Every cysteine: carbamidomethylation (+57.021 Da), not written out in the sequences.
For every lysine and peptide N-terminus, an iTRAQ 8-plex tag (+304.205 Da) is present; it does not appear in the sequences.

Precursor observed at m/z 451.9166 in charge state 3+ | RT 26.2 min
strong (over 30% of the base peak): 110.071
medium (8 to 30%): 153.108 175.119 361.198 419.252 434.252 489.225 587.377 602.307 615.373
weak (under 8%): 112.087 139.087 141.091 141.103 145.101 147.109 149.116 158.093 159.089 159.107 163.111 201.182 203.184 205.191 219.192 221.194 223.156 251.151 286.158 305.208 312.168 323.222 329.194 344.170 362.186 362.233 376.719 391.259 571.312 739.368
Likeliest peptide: GGPVHLCPGR (99%)
Mods: only the fixed ones; Molecular formula: C51[13C]7H96N19[15N]O15S; Intensity explained: 61%; Cleavages seen: 7 of 9; Observed mass: 1352.728 Da; Stretches of unproven order: P3-V4, P8-G9
Identified fragments:
imm. H: 110.071
imm. R-NH3: 112.087
y1-NH3+: 158.093
y1+: 175.119
int HL-CO: 223.156
int HL: 251.151
y3-NH3+: 312.168
y3+: 329.194
b1+: 362.233
b5++: 376.719
a2+: 391.259
b2+: 419.252
y4+: 489.225
a4+: 587.377
y5+: 602.307
b4+: 615.373
y6+: 739.368

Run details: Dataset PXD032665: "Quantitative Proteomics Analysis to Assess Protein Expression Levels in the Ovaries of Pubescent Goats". Sample species: Capra hircus. Experimental condition: strain: Anhui white goat; material: ovary; itraq mix: prepubertal and pubertal ovaries. Cleaved with trypsin. What were the spectra measured on? Q Exactive HF.